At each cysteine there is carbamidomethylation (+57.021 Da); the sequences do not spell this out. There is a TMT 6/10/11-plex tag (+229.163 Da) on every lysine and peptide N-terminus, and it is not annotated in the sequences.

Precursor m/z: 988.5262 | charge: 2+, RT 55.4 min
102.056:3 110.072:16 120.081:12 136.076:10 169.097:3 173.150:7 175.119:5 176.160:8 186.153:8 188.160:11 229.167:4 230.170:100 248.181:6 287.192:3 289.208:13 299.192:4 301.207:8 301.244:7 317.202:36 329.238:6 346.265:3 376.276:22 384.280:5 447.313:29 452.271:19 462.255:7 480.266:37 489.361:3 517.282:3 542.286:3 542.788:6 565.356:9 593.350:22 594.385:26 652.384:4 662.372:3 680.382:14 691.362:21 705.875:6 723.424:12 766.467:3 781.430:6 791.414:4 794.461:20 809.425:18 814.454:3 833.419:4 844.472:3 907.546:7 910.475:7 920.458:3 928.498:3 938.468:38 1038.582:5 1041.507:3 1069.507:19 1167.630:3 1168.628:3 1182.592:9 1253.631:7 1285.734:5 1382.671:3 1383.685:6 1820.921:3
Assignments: tag ion at 230.170, b6 at 938.468, b2 at 480.266, b1 at 317.202, y2 at 447.313, y3 at 594.385, b3 at 593.350, y5 at 794.461, b7 at 1069.507, a2 at 452.271, b5 at 809.425, b4 at 680.382, a1 at 289.208, immonium F at 120.081, y4 at 723.424, immonium Y at 136.076, a3 at 565.356, b8 at 1182.592, a6 at 910.475, y6 at 907.546, b2-H2O at 462.255, b9 at 1253.631, a5 at 781.430, y7 at 1038.582, b5-H2O at 791.414, a4 at 652.384, b4-H2O at 662.372, b6-H2O at 920.458, y8 13C at 1168.628, y8 at 1167.630, b10 at 1382.671, immonium E at 102.056, a7 at 1041.507
Top hit: SYLSEEMIAEFKA, probability 99%
Elemental formula: C84[13C]8H144N16[15N]2O27S
Theoretical neutral mass: 1975.0378 Da
Intensity explained: 72%
Cleavages seen: 11 of 12
Measured neutral mass: 1975.038 Da

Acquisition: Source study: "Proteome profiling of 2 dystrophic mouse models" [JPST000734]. The sample material stems from Mus musculus. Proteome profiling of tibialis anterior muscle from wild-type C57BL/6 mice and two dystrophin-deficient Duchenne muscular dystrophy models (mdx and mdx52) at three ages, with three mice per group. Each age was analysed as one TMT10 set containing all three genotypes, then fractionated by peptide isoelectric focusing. Sample details: strain: C57BL/6 background; material: tibialis anterior muscle; health: mixed: healthy and Duchenne muscular dystrophy models; multiplexed genotypes: wild type, mdx, mdx52 (3 mice each); fraction: IEF fraction 37. Protease: trypsin. Spectra were acquired by HCD fragmentation; the instrument was Q Exactive.